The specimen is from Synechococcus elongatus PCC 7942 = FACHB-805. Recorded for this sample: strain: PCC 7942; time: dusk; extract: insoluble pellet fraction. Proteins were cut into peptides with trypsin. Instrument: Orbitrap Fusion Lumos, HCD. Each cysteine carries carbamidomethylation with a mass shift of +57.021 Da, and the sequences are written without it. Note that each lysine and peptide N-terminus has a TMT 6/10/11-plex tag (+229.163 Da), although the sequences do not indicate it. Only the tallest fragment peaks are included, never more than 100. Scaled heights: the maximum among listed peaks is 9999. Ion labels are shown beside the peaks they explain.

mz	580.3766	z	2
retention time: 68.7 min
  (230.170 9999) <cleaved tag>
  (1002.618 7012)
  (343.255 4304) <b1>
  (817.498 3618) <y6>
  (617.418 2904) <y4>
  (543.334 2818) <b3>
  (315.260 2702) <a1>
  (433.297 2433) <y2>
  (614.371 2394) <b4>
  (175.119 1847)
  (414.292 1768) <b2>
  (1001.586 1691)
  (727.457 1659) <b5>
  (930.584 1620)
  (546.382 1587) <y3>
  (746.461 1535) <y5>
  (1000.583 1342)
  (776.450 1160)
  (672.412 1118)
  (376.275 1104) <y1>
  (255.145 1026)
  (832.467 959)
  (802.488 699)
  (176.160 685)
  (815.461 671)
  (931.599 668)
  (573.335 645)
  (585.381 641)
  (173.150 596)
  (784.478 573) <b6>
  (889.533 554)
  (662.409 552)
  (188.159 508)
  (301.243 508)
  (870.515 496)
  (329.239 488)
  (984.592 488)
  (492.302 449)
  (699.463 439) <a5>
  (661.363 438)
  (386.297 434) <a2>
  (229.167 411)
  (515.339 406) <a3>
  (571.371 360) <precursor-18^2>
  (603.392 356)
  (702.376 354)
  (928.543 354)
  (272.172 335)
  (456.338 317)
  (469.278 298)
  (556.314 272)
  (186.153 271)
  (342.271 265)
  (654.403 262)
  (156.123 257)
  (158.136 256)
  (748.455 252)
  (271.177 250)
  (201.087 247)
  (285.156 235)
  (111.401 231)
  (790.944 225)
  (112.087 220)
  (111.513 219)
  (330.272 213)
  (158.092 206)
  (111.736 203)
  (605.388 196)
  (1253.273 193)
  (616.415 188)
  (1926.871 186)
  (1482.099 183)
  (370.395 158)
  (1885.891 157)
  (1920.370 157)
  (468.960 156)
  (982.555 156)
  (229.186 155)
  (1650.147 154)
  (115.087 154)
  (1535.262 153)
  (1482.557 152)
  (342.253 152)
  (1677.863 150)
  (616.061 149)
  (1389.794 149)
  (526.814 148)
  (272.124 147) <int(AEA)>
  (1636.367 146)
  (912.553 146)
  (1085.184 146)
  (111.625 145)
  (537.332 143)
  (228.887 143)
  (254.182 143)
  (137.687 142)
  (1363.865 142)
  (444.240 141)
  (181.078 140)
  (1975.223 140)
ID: LAEALGK
Confidence in the match: 80%
Lower-ranked matches: LAEAIGK (confidence 20%)
Neutral mass: 1158.739 Da
Further peaks fit a co-eluting peptide: VYIGNLPR (2+, m/z 580.85): y1 175.119, y2 272.172, b2 492.302, y5 556.314, b3 605.388, b4 662.409, b5 776.450, y7 832.467, b6 889.533